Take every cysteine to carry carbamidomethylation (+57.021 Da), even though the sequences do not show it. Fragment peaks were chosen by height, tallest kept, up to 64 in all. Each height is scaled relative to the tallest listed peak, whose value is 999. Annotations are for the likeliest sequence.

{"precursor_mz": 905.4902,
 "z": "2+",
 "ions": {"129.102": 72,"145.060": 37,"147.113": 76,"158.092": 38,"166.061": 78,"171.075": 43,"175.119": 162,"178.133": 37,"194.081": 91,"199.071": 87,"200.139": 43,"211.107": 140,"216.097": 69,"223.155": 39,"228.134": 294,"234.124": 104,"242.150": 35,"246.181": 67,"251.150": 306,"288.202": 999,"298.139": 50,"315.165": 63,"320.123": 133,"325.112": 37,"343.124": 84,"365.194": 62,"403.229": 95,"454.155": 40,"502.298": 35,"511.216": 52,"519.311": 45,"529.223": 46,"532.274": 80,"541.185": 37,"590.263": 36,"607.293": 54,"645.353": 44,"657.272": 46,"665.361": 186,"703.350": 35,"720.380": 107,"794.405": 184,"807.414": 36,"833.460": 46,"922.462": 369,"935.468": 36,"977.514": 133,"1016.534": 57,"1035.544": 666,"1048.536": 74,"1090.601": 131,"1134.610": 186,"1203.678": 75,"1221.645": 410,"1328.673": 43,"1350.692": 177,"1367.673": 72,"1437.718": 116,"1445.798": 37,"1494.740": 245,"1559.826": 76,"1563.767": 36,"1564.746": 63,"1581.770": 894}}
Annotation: 147.113 (y1) | 246.181 (y2) | 519.311 (y5) | 977.514 (y9) | 1090.601 (y10) | 1203.678 (y11) | 1445.798 (y13) | 1559.826 (y14) | 251.150 (b2) | 365.194 (b3) | 607.293 (b5) | 720.380 (b6) | 833.460 (b7) | 129.102 (y1-18) | 590.263 (b5-17) | 703.350 (b6-17) | 223.155 (a2)
Candidates:
  LHNNQLISELESSVVK (0.99)
PTMs: none; Chemical formula: C78H132N22O27; Calculated mass: 1808.9632 Da; Precursor error: +1.4 ppm; Cleavages seen: 8 of 15; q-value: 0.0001; Taxon: Rattus norvegicus; Order not shown by the fragments: L1-H2, N4-Q5, S8-E11, S12-V14

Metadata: Organism(s): Rattus norvegicus. The sample: material: bone marrow mesenchymal stem cells (lysate); pull-down: IgG control; extract: immunoprecipitate. The protease used was trypsin. The mass spectrometer used for acquisition was Q Exactive. The software merged each recognised isotope cluster into one peak at charge 1.